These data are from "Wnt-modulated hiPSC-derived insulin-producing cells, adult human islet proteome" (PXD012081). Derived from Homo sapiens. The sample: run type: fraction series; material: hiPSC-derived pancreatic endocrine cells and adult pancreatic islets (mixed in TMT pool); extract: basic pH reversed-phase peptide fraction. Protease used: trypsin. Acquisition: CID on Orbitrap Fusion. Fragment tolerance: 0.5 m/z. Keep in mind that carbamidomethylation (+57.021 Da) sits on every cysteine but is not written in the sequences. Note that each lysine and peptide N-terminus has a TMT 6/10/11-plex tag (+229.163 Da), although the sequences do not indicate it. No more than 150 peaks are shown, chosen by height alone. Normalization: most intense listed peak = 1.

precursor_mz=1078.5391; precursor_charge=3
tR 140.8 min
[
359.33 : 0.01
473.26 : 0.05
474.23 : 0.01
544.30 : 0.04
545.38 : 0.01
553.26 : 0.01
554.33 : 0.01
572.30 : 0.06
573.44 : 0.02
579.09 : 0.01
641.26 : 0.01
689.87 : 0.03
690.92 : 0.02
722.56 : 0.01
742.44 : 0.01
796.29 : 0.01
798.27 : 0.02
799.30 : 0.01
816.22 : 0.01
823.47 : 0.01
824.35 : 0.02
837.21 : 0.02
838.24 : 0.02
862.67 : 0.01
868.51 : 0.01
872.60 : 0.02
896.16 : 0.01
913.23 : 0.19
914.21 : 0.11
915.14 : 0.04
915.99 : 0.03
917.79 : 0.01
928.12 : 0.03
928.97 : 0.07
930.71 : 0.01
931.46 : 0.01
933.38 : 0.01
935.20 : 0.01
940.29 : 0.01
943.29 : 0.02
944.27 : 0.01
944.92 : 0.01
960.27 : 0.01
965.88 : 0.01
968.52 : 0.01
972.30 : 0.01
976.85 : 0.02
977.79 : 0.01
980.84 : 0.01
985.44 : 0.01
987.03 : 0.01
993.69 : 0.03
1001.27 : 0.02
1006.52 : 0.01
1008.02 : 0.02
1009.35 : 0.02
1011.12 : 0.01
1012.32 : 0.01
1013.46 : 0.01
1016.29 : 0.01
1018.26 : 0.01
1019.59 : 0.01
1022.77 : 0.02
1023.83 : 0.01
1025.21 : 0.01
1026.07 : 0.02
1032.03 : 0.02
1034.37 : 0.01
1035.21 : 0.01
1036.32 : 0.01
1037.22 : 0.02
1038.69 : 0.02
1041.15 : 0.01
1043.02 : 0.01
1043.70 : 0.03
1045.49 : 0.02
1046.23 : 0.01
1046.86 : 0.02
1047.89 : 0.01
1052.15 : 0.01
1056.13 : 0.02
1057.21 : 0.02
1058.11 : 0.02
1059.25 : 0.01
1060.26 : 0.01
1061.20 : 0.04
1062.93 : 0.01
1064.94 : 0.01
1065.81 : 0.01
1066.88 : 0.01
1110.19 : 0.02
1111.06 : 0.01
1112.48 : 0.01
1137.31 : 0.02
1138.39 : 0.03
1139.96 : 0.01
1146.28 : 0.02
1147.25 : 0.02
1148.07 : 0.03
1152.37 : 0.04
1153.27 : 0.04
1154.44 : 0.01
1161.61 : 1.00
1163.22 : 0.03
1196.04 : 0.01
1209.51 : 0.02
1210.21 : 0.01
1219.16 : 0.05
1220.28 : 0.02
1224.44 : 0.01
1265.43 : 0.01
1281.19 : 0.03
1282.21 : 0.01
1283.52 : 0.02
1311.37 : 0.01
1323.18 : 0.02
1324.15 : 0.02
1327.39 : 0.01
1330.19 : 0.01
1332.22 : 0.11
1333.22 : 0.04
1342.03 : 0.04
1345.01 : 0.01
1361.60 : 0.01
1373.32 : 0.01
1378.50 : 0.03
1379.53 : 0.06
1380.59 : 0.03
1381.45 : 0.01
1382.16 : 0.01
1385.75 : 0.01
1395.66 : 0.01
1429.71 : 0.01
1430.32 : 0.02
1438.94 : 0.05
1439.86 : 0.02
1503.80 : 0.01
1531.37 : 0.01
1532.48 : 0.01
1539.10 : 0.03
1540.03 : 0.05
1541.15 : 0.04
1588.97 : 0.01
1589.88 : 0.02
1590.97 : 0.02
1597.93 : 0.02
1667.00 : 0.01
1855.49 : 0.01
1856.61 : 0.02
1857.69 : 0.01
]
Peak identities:
mz,ion
943.29,y7
1378.50,y11
689.87,y11^2
473.26,b2
572.30,b3
798.27,b5
913.23,b6
976.85,b16^2
1138.39,b8-18
544.30,a3
474.23,b2+i
573.44,b3+i
799.30,b5+i
914.21,b6+i
944.27,y7+i
Best hit: ENVPEN[+0.9840]SRPATGYPLPPQIFNESQYR
Probability: 30%
Other possibilities: something unlisted, 70%
Precursor neutral mass: 3232.595 Da